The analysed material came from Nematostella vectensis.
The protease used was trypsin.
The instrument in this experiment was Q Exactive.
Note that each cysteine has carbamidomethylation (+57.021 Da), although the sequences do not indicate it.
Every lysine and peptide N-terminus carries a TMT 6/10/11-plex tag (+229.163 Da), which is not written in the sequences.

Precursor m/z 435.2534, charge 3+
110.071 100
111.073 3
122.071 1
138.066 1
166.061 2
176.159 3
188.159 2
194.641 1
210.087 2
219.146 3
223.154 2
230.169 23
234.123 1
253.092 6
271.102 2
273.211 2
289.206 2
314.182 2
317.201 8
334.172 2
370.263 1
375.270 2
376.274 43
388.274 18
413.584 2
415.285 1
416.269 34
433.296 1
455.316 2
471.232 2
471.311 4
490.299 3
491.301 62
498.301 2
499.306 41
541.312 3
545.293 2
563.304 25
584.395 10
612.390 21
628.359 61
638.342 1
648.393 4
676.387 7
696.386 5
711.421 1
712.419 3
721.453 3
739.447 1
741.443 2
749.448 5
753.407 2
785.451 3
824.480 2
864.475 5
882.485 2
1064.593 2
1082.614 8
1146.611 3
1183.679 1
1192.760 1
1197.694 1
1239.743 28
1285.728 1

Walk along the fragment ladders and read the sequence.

The precursor at m/z 435.2534, charge 3+, has a neutral mass of 1302.738 Da.

Beginning at water plus a proton (19.018), read the y ions from the C-terminus:
y1 376.274: +357.256 = K(+229.16)
y2 491.301: +115.027 = D
y3 628.359: +137.058 = H
y4 741.443: +113.084 = L/I
The gap from the last y ion to the whole peptide (MH+) is 562.30, which corresponds to possibly F + W, after taking off the terminal +229.16 (order not shown)

The b series goes from the N-terminus, and its starting value is a proton (1.007):
b1 317.201: +316.194 = S with the terminal +229.16
b2 416.269: +99.068 = V
b3 563.304: +147.035 = M(+15.99)
b4 676.387: +113.083 = L/I
From the final b ion to the whole peptide (MH+ minus water): 609.35 = residues left unassigned

The match is SVM[Oxidation]IHDK (calculated mass 1302.737 Da). The steps do not tell L from I, so the letters chosen there are not shown by the ladders.

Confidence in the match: secure
What each peak is: imm. H = 110.071, imm. H+i = 111.073, cleaved tag = 230.169, internal HD = 253.092, a1 = 289.206, b1 = 317.201, y1 = 376.274, a2 = 388.274, b2 = 416.269, y2 = 491.301, b3-CH4SO = 499.306, b3-H2O = 545.293, b3 = 563.304, b4-CH4SO = 612.390, y3 = 628.359, a4 = 648.393, b4 = 676.387, y4 = 741.443, b5-CH4SO = 749.448, y5-CH4SO = 824.480, b6-CH4SO = 864.475